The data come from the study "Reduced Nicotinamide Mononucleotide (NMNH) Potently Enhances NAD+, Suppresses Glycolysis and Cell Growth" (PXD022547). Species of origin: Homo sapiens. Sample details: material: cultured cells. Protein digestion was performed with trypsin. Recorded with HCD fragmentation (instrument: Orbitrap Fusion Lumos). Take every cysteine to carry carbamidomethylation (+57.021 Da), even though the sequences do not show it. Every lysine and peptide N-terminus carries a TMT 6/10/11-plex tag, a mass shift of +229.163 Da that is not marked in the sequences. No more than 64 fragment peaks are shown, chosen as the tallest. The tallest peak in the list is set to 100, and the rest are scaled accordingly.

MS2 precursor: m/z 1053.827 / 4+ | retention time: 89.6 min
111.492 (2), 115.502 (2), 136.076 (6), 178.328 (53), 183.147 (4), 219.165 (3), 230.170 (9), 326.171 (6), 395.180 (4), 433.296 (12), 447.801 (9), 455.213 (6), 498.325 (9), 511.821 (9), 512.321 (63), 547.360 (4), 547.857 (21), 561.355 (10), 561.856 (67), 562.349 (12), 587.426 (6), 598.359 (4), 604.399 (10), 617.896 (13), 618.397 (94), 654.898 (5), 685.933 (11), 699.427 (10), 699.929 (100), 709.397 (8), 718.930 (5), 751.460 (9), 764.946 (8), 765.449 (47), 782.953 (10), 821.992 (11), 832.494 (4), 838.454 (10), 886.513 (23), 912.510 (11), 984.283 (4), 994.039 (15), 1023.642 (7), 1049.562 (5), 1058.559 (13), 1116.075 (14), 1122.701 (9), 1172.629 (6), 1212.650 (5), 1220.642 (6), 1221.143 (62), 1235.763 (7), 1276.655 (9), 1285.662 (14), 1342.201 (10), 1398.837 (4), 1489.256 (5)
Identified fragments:
- 433.296: y2
- 838.454: y5
- 598.359: y6++
- 654.898: y7++
- 718.930: y8++
- 782.953: y9++
- 832.494: y10++
- 912.510: y11++
- 994.039: y12++
- 1058.559: y13++
- 1116.075: y14++
- 1172.629: y15++
- 1221.143: y16++
- 1285.662: y17++
- 1342.201: y18++
- 1489.256: y20++
- 587.426: b1
- 447.801: b4++
- 1023.642: b5
- 512.321: b5++
- 1122.701: b6
- 561.856: b6++
- 618.397: b7++
- 1398.837: b8
- 699.929: b8++
- 765.449: b9++
- 821.992: b10++
- 886.513: b11++
- 1276.655: y17-H2O++
- 1049.562: parent-NH3++++
- 326.171: internal PID
- 455.213: internal EPID
- 136.076: Y immonium
- 230.170: intact tag
Best candidate: KHGLEVIYMIEPIDEYCVQQLKEFEGK [0.99]
PTMs: only the fixed ones
Formula: C181[13C]16H311N39[15N]4O53S2
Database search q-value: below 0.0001
Protein's organism: Homo sapiens
Precursor neutral mass: 4211.279 Da
Residues whose order the peaks leave open: H2-L4, E23-E25, G26-K27